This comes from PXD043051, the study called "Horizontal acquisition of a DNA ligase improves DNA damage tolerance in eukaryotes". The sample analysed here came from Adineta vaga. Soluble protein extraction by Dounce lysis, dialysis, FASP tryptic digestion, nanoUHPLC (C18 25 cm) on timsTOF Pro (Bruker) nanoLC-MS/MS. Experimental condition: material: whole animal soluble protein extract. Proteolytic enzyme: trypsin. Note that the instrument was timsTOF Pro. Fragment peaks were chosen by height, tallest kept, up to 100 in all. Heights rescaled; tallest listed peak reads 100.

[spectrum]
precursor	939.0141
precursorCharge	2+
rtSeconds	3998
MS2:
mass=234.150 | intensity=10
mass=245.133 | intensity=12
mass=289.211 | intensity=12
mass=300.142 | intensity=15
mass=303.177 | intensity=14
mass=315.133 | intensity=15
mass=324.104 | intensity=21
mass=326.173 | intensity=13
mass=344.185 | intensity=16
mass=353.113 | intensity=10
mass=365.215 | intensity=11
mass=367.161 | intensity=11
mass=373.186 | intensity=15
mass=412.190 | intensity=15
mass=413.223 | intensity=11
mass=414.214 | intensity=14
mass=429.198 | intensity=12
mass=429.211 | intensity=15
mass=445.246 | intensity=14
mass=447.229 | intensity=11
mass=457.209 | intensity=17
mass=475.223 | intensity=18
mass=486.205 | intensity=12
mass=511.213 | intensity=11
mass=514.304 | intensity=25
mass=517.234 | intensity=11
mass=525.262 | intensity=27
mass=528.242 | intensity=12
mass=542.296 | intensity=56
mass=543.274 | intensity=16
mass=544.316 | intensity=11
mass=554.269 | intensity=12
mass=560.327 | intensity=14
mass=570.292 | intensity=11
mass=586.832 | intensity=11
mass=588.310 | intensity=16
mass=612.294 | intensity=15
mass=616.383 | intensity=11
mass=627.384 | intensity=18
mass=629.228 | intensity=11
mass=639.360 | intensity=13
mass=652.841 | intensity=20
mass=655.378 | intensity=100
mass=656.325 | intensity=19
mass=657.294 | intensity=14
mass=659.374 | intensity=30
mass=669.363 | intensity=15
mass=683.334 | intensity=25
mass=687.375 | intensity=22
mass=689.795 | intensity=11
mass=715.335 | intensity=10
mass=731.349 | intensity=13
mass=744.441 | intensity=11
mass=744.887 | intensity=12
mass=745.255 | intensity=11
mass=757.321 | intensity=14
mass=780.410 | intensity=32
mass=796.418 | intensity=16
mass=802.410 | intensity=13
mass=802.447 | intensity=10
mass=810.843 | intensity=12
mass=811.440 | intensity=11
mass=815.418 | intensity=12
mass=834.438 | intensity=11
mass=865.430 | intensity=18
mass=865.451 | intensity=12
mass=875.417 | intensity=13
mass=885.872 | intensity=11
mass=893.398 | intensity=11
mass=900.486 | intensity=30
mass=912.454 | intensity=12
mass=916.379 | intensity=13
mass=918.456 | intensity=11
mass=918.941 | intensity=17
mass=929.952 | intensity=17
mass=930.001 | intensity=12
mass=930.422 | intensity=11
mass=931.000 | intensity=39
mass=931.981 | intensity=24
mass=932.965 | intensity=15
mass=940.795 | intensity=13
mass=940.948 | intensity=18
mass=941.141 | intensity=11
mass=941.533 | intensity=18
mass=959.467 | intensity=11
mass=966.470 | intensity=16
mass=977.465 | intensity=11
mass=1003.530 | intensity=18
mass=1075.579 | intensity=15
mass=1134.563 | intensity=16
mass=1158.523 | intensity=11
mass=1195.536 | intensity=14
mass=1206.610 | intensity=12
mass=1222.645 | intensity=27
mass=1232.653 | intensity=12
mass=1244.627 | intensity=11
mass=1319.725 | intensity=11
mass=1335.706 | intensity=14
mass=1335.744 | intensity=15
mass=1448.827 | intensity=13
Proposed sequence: KGNEIIFTTEQLLQSR, 90%
Molecular formula: C82H137N23O27 | Monoisotopic mass: 1876.0054 Da | Explained intensity: 27% | Cleavages seen: 6 of 15 | Precursor neutral mass: 1876.014 Da | Residues whose order the peaks leave open: K1-E4, T8-E10, L12-R16
Peaks accounted for: y3-NH3 373.186, b4-NH3 412.190, b4 429.211, a5 514.304, b5-NH3 525.262, b5 542.296, y5 616.383, a6 627.384, b6 655.378, y11-H2O++ 659.374, y6 744.441, b7 802.447, p-H2O++ 930.001, y9 1075.579, y10 1222.645, b11-NH3 1244.627, y11 1335.744, y12 1448.827